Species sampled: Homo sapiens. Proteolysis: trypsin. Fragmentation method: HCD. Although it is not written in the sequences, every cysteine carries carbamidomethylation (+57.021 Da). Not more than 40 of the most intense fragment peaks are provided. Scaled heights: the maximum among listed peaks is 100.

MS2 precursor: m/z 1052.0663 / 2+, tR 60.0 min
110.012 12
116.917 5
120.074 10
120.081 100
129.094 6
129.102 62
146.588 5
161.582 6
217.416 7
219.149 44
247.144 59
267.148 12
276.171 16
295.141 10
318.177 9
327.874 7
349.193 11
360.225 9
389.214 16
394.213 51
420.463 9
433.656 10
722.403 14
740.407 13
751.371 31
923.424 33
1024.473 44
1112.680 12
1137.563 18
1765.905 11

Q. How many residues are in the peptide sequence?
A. It has 19 residues.

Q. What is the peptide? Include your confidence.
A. VFFFKALLLTGDFSQAGNK
Match confidence: near certain, 99%
Alternative assignments: none

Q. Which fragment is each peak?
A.
120.081  imm(F)
129.102  y1-H2O
219.149  a2
247.144  b2
276.171  FK internal
318.177  y3
389.214  y4
394.213  b3
722.403  b6-H2O
740.407  b6
751.371  y7
923.424  y9
1024.473  y10
1137.563  y11